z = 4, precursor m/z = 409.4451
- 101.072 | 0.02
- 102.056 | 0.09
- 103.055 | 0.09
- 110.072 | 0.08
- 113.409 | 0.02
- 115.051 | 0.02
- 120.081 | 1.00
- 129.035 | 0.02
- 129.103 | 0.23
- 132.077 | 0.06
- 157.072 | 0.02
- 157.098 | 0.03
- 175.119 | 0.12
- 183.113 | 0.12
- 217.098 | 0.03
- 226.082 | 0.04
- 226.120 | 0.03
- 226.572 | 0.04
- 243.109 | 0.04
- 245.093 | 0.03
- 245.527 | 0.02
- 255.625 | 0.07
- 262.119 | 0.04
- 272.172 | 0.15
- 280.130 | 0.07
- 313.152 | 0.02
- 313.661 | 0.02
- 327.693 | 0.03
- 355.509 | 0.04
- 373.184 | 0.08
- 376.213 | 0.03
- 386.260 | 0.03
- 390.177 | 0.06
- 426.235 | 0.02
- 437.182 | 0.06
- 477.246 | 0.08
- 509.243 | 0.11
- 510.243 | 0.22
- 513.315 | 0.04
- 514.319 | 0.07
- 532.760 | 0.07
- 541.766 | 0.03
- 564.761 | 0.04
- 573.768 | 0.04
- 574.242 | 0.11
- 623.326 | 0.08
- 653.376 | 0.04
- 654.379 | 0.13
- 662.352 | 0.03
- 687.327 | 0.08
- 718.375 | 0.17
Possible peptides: {"FNQVESDKLHM[Oxidation]DR": "very high"}
Modified residues: oxidation on M11 | Intensity explained: 58% | Bonds covered: 8 of 12 | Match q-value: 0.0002 | From protein: Polypeptide N-acetylgalactosaminyltransferase 2 (Galnt2, Q6PB93) | Residues: 103-115
Annotation: 101.072 [immonium Q] | 102.056 [immonium E] | 110.072 [immonium H] | 120.081 [immonium F] | 175.119 [y1] | 243.109 [internal NQ] | 245.093 [b2-NH3] | 262.119 [b2] | 373.184 [y3-CH4SO] | 390.177 [b3] | 437.182 [y3] | 477.246 [y8-CH4SO 2+] | 509.243 [y8 2+] | 510.243 [y4-CH4SO] | 541.766 [y9-CH4SO 2+] | 564.761 [y9-H2O 2+] | 573.768 [y9 2+] | 574.242 [y4] | 623.326 [y5-CH4SO] | 687.327 [y5]

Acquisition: Source species: Mus musculus. Conditions of this sample: strain: NIH3T3; material: cell lysate; extract: biotinylated 20(S)-hydroxycholesterol probe pulldown. Digestion of the proteins employed trypsin. MS/MS fragmentation: HCD.